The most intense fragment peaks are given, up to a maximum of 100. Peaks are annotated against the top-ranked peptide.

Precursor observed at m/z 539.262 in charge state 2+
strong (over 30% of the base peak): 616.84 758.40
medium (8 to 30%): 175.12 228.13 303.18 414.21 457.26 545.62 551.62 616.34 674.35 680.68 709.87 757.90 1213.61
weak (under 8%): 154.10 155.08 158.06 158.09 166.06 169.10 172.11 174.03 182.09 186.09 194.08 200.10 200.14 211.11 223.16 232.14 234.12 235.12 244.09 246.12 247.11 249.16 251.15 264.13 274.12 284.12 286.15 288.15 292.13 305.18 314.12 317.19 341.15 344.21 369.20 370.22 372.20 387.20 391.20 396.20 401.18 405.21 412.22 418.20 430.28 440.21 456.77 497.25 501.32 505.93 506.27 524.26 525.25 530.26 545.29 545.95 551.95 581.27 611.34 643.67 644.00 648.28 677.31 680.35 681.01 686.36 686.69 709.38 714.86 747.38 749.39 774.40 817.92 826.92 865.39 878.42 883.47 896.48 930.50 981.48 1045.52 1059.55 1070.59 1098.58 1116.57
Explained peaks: 616.34: y6 | 175.12: y1 | 530.26: prec-H2O(2+) | 747.38: y7 | 878.42: y8 | 501.32: y5 | 182.09: b2-H2O | 172.11: a2 | 314.12: b3-NH3 | 430.28: y4 | 317.19: y3 | 200.10: b2 | 158.09: y1-NH3
Ranked matches: {"QAMMDALAAR": "good, 90%"}
Calculated mass: 1076.5107 Da | Explained intensity: 11% | Bonds covered: 7 of 9 | Protein: Uncharacterized protein (CHLRE_02g143650v5, A0A2K3E3Z3) | Location: 353-362 | Protein's organism: Chlamydomonas reinhardtii | Observed mass: 1076.509 Da

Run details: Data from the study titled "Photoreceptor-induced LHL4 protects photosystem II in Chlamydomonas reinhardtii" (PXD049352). The analysed material came from Chlamydomonas reinhardtii. Digestion of the proteins employed trypsin. Instrument | Orbitrap Exploris 480.